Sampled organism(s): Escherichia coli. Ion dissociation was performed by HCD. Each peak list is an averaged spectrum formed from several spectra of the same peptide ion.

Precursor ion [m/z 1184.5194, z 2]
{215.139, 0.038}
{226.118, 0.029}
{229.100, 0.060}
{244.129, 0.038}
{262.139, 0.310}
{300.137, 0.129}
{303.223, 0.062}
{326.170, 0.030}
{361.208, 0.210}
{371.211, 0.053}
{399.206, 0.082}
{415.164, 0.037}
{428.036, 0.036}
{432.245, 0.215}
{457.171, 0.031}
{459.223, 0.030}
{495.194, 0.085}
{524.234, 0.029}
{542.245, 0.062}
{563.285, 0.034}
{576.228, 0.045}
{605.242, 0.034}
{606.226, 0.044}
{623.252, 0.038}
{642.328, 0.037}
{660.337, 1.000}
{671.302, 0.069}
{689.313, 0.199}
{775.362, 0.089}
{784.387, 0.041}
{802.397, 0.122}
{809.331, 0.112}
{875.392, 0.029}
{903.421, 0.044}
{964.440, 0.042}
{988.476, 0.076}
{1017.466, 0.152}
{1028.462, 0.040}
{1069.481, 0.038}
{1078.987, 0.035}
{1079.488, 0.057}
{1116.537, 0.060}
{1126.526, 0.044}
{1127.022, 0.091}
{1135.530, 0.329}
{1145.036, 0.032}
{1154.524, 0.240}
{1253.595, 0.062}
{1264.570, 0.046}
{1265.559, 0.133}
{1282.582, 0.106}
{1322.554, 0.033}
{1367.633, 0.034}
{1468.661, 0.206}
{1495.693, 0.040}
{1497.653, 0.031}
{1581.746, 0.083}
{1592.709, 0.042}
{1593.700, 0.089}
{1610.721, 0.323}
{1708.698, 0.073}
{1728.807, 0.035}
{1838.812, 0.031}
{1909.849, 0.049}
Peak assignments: y2+ +DK (262.139), y3+ +V (361.208), y4+ +A (432.245), y5+ +M (563.285), y6+ +P (660.337), y7+ +D (775.362), y8+ +Q (903.421), y9+ +N (1017.466), y10+ +H (1154.524), y11+ +Q (1282.582), y12+ +W (1468.661), y13+ +L (1581.746), y14+ +F (1728.807), b2+ +IT (215.139), b13+ (1708.698), y2-H2O+ (244.129), y6-H2O+ (642.328), y11-H2O+ (1264.570), y11-NH3+ (1265.559), y17-H3PO4++ (1028.462), y18-H3PO4++ (1078.987), b3-H2O+ (326.170), b5-H3PO4+ (542.245), b6-H3PO4+ (689.313), b7-H3PO4+ (802.397), b8-H3PO4+ (988.476), b9-H3PO4+ (1116.537), b10-H3PO4+ (1253.595), b11-H3PO4+ (1367.633), b12-H3PO4+ (1495.693), b13-H3PO4+ (1610.721), b15-H3PO4+ (1838.812), b16-H3PO4+ (1909.849), prec-H3PO4++ (1135.530), PM internal (229.100), PMA internal (300.137), PMAV internal (399.206), DPMA internal (415.164), HNQD internal (495.194), y18-H3PO4++ isotope (1079.488)
Top candidate: ITES(+79.97)EFLWQHNQDPMAVDK
Probability: 98%
Mods: phosphorylation on S4
Chemical formula: C101H151N26O36PS
Monoisotopic mass: 2367.0243 Da
Intensity explained: 82%
From protein: Transaldolase B (talB, P0A870)
Protein positions: 276-294
Organism: Escherichia coli